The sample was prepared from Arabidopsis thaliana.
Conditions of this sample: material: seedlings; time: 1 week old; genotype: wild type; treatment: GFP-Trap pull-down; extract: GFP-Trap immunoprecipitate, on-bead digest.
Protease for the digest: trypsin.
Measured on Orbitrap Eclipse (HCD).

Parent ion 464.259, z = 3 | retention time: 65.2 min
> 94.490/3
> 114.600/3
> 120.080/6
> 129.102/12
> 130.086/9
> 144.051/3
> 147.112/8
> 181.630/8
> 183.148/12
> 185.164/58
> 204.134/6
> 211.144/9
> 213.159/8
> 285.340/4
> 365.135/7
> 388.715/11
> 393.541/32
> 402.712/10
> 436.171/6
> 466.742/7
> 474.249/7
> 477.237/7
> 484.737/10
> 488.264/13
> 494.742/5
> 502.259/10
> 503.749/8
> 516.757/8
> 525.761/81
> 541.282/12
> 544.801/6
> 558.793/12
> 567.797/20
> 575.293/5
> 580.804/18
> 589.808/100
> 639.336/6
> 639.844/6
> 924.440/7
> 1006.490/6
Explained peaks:
147.112 y1
204.134 y2
484.737 y10^2
541.282 y11^2
589.808 y12^2
393.541 y12^3
639.336 y13^2
213.159 b2
129.102 y1-H2O
130.086 y1-NH3
580.804 y12-H2O^2
185.164 a2
183.148 internal PL-CO
211.144 internal PL
639.844 y13^2 isotope
Rank 1: LVPLLTEAGAIAGK plus a calcium ion in place of two protons (+37.947 Da), site not determined
Estimated confidence: 0.40